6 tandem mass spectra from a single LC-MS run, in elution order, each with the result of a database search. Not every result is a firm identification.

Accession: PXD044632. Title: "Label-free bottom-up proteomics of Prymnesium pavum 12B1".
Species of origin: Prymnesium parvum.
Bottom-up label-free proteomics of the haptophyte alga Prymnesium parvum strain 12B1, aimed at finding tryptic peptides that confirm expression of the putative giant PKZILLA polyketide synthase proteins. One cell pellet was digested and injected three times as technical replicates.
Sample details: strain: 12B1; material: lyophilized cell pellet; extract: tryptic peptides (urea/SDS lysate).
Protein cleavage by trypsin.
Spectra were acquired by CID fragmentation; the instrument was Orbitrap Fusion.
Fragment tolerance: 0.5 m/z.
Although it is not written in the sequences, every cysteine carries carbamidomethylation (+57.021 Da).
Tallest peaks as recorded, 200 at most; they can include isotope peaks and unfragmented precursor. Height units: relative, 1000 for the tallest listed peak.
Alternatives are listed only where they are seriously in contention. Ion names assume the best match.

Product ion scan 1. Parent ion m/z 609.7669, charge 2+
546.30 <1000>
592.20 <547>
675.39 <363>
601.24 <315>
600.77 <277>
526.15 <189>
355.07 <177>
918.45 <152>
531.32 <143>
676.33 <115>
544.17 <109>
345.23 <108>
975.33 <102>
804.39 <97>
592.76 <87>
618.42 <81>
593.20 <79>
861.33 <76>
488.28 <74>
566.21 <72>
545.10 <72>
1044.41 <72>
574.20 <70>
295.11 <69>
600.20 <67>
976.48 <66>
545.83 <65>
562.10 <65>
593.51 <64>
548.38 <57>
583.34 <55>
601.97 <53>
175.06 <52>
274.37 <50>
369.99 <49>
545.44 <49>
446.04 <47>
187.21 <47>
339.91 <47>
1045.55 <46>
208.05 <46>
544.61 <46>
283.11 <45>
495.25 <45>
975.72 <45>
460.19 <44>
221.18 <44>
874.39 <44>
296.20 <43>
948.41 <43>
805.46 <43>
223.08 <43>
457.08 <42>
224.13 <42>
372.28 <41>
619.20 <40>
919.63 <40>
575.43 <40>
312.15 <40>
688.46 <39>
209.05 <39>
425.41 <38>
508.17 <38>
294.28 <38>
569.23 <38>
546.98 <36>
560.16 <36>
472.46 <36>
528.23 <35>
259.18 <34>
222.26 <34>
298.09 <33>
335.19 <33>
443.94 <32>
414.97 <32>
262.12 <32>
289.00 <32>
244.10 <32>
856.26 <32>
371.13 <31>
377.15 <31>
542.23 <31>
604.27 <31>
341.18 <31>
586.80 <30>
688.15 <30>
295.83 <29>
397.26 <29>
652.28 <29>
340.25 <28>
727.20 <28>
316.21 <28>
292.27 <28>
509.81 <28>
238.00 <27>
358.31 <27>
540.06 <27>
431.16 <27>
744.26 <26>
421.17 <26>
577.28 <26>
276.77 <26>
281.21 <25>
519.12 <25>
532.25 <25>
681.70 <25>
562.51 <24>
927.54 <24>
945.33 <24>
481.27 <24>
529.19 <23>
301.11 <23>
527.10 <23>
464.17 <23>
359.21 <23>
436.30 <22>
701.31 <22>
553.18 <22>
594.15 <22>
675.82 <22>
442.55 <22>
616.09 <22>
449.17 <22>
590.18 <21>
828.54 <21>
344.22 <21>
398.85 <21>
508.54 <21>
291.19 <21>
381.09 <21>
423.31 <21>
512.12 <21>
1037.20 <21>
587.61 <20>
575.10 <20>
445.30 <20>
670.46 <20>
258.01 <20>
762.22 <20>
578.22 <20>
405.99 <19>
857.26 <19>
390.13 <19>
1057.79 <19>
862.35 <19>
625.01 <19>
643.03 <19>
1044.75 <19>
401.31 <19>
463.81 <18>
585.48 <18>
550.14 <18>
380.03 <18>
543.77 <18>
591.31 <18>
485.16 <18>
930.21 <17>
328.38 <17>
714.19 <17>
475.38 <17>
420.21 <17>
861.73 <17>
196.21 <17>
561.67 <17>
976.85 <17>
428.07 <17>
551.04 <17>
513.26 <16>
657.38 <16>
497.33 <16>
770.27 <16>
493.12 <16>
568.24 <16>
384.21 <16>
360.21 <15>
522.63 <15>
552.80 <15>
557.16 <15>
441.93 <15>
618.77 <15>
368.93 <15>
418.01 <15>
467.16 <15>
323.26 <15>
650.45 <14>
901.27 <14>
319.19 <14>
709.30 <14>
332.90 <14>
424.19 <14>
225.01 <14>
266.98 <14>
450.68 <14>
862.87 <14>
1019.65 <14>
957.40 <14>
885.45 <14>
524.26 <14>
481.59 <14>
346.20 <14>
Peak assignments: y1 +R = 175.06; y6 = 604.27; y7 +A = 675.39; y8 +E = 804.39; y9 +G = 861.33; y10 +S = 948.41; b7 = 544.17; b13 = 1044.41; b5-H2O = 340.25; b6-H2O = 397.26; b7-H2O = 526.15; p-H2O^2 = 601.24; b7-H2O 13C = 527.10; y8 13C = 805.46
Leading candidate: GAAASGEADEAGGR
Probability: 0.80
Alternative assignments: EEREEGAEGGR (prob. 0.10)
Different peptides fit this precursor.
Observed mass: 1217.519 Da

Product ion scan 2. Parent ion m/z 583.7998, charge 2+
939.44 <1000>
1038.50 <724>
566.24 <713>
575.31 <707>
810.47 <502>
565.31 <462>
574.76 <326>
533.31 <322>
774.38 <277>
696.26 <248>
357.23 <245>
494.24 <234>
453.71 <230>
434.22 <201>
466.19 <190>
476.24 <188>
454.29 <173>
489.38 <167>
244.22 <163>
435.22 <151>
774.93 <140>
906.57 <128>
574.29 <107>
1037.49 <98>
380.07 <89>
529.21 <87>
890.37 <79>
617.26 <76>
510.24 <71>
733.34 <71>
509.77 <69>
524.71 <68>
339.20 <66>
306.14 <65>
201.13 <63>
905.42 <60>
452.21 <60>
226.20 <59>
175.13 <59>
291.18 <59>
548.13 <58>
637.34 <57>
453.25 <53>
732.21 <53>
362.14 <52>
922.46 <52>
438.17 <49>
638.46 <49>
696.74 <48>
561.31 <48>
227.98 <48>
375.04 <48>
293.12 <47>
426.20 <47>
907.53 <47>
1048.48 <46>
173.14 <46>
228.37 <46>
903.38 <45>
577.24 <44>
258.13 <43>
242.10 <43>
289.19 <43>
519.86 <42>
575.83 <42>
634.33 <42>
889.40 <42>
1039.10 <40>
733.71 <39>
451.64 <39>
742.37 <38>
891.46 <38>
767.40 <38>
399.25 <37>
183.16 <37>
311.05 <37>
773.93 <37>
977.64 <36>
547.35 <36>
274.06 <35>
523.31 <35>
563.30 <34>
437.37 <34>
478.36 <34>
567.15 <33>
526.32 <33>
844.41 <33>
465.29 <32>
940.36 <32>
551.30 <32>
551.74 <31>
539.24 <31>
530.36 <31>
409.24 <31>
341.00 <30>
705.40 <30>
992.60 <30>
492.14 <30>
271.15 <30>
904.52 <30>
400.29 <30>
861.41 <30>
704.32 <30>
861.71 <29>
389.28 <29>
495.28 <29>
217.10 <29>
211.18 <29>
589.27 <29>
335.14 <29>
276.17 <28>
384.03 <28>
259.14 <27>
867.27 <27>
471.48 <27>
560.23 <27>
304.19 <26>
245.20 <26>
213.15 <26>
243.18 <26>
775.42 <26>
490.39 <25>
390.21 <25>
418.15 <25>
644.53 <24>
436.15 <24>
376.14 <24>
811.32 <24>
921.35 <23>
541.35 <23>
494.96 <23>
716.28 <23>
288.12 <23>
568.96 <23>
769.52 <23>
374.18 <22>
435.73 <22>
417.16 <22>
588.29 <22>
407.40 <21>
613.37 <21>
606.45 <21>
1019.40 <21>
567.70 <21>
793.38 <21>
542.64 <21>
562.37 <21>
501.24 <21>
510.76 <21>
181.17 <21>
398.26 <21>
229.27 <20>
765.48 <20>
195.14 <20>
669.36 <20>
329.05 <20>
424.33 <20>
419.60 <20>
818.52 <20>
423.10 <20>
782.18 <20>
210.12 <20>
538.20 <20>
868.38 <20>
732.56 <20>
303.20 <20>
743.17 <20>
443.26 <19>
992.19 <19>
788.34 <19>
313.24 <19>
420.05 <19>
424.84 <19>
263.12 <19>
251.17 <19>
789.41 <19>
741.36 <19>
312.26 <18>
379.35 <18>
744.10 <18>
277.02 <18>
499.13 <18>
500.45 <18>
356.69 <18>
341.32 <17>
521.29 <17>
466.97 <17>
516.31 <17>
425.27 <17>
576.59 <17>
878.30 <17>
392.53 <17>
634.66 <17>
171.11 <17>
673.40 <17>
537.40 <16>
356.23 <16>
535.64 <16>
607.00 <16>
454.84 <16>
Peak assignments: none made
Leading candidate: no confident match
Observed mass: 1165.585 Da

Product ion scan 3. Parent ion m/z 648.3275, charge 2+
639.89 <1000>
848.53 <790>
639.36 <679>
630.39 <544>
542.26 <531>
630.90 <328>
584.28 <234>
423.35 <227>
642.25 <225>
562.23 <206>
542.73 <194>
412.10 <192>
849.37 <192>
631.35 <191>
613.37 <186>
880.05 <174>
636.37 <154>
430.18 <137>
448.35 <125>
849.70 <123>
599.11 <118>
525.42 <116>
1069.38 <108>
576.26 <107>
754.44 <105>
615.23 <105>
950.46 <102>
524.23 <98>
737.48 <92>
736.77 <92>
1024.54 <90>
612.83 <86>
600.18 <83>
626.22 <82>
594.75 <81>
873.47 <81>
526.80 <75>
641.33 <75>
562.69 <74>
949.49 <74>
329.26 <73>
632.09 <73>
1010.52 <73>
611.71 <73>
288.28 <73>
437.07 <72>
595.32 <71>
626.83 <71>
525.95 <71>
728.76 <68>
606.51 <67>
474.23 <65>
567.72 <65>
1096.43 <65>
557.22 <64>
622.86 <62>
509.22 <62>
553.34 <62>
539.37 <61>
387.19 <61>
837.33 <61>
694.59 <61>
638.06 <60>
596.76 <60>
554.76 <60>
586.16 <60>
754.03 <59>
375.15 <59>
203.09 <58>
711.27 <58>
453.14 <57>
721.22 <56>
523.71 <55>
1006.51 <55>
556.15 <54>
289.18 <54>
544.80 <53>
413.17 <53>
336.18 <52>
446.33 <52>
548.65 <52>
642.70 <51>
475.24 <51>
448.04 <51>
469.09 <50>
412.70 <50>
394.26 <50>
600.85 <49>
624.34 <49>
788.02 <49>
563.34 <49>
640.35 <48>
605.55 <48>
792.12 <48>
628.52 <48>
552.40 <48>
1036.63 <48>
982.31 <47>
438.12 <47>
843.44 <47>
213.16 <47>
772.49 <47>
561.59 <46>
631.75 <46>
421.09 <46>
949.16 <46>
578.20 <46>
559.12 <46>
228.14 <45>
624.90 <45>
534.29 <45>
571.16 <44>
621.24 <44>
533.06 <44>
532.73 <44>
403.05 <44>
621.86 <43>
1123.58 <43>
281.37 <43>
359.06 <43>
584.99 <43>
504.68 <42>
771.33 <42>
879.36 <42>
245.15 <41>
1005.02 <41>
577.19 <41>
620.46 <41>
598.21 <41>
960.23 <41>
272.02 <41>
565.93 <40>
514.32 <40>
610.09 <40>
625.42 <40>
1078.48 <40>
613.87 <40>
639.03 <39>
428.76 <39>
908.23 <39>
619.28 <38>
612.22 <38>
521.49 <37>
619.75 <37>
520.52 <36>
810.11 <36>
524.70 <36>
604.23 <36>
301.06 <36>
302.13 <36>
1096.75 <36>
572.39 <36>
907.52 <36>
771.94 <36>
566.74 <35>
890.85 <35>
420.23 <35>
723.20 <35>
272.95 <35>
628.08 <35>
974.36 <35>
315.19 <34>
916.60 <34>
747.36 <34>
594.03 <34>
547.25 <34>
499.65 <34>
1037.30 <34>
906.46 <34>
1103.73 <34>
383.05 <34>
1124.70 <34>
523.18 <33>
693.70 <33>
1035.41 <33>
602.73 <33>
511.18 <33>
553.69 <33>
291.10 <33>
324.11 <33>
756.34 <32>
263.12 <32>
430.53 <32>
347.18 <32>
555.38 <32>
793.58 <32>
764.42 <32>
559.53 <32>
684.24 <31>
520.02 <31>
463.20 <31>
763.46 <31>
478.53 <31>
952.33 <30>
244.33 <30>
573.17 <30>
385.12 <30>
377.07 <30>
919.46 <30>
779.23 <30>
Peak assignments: none made
Leading candidate: no confident match
Observed mass: 1294.640 Da

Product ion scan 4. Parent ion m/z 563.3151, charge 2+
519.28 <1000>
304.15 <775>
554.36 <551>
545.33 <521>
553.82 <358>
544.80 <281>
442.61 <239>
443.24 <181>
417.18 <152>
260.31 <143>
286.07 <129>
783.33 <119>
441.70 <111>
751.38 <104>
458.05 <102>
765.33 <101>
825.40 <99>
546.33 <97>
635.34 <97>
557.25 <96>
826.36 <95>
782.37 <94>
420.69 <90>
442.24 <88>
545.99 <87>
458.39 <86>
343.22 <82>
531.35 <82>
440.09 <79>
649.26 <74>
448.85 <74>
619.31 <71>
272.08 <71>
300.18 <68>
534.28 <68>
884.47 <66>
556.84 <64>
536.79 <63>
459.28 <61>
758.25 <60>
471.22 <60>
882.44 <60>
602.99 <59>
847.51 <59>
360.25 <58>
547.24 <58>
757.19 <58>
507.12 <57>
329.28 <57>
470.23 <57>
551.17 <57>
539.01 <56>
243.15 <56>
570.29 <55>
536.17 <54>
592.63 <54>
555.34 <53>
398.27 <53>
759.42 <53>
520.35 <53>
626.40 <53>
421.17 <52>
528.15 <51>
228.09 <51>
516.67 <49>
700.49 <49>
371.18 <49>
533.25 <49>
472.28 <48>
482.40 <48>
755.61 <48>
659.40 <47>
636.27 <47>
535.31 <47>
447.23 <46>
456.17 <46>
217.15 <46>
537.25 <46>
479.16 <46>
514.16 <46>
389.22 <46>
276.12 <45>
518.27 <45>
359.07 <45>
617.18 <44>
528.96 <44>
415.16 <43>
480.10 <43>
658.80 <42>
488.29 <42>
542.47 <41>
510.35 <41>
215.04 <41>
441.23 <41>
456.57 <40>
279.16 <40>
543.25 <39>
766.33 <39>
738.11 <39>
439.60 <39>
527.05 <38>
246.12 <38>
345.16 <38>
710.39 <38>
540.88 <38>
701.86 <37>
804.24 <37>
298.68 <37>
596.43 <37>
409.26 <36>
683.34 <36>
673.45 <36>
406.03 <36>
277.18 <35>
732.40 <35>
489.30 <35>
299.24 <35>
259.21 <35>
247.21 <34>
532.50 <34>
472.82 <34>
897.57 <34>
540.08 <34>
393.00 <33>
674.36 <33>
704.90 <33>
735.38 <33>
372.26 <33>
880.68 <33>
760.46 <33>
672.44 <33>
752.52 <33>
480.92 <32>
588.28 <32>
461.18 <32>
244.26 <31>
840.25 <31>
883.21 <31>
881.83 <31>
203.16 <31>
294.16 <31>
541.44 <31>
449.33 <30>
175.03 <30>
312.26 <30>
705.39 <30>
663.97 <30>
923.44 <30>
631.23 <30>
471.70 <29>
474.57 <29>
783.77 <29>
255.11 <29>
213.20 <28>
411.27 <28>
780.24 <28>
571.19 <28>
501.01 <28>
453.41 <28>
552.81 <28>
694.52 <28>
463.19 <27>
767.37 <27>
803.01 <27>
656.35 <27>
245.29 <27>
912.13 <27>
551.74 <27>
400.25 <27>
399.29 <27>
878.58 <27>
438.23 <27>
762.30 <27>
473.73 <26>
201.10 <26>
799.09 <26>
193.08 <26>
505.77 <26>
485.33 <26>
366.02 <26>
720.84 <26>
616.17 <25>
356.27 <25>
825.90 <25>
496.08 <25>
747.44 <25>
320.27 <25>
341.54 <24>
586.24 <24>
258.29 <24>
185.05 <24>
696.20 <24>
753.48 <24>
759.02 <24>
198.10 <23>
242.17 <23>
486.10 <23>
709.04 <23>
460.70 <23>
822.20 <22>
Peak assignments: none made
Leading candidate: no reliable match
Observed mass: 1124.616 Da

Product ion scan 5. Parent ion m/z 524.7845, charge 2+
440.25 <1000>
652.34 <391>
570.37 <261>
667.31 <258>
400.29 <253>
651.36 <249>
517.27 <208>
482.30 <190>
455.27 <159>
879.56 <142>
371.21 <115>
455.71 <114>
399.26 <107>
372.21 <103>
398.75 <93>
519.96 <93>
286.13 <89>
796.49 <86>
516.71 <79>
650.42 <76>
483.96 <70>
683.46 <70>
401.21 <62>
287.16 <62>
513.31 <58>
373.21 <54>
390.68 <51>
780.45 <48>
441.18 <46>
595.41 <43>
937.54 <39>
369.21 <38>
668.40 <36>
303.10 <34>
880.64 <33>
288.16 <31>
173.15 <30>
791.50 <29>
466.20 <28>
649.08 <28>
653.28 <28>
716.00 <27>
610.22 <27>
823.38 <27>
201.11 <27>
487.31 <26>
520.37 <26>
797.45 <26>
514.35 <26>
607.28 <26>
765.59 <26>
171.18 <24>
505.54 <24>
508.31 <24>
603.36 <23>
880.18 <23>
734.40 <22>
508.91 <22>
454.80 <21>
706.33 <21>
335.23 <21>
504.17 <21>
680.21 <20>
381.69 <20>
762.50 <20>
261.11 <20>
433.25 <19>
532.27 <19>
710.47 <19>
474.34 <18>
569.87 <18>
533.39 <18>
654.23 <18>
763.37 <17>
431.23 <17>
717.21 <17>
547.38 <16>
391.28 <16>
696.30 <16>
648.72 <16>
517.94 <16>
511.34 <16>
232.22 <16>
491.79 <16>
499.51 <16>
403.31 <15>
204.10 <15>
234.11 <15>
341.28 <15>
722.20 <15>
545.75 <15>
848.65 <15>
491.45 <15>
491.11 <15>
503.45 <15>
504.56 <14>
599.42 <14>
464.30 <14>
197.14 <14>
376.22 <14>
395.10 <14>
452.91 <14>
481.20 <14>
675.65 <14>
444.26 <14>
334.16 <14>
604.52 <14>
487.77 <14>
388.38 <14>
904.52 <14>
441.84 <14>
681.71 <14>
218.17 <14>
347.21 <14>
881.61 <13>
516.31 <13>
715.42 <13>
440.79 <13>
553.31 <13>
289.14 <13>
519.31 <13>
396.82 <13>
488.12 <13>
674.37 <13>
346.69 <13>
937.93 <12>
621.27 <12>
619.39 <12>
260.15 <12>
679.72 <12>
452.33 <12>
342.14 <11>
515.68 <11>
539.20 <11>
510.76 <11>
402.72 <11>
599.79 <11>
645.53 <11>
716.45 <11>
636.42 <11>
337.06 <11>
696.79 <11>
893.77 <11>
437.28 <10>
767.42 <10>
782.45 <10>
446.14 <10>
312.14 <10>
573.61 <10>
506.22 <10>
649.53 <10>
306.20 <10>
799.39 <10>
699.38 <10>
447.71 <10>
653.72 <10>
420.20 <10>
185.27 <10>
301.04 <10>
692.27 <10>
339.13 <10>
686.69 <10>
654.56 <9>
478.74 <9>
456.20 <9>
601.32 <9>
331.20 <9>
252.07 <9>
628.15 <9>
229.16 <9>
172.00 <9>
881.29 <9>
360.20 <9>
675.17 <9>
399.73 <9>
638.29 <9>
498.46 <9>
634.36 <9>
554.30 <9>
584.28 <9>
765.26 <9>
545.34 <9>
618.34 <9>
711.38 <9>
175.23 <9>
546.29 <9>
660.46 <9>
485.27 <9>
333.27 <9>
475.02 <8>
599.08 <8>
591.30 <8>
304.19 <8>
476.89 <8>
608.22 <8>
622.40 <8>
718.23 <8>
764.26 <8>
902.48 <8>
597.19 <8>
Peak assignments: none made
Leading candidate: unknown
Observed mass: 1047.554 Da

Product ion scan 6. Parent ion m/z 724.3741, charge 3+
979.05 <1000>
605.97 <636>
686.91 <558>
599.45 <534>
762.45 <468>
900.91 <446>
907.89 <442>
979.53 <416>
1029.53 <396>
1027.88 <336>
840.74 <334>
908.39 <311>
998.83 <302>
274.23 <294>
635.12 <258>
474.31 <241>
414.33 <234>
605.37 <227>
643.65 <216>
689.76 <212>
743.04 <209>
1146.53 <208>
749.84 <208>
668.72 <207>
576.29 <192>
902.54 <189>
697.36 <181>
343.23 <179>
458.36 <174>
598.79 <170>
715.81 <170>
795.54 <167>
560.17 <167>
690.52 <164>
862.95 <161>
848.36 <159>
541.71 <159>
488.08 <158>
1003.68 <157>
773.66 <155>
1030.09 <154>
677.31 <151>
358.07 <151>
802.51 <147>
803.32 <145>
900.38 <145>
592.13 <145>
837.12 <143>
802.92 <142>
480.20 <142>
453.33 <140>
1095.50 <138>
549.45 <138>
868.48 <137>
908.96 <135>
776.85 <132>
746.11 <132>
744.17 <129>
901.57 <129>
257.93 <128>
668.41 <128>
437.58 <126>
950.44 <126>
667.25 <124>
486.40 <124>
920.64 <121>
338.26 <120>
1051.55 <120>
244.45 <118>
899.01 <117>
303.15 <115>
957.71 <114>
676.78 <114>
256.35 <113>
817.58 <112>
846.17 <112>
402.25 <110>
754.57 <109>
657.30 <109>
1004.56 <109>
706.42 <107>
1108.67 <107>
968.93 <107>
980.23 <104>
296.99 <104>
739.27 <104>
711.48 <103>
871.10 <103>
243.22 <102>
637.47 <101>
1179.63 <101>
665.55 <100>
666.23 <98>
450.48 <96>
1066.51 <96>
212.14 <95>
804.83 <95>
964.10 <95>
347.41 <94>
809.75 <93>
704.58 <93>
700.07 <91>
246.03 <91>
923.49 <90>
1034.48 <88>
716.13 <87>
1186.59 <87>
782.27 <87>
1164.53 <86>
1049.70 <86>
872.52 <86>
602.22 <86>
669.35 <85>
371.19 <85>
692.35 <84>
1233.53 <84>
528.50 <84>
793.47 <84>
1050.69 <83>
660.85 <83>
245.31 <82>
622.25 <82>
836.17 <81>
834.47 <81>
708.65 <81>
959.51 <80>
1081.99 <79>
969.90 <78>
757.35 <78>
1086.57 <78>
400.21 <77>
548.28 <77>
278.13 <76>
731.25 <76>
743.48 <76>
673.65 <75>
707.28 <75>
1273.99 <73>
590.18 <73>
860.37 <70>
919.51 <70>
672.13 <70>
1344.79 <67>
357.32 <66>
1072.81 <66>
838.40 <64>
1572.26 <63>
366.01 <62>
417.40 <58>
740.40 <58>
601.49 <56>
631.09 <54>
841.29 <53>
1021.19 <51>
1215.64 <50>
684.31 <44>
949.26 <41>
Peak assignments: none made
Leading candidate: unknown
Observed mass: 2170.100 Da